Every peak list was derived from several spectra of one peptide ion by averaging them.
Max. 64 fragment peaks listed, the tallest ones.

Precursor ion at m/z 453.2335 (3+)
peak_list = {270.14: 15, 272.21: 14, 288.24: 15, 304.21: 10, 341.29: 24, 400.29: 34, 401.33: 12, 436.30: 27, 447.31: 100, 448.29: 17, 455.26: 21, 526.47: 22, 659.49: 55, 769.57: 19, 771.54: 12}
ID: VGDNGQQLVYHK (0.90)
PTMs: none
Elemental formula: C59H92N18O19
Monoisotopic mass: 1356.6786 Da
Cleavages seen: 3 of 11
Order taken from the database: V1-D3, N4-Q7, L8-V9, Y10-K12
Marked peaks:
* 272.21 = b3+
* 341.29 = b7-H2O++
* 447.31 = y3+
* 448.29 = y3+ 13C
* 659.49 = y5+

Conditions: Species of origin: Zea mays. These are HCD spectra. The fragment scans are low resolution (about ±0.5 m/z).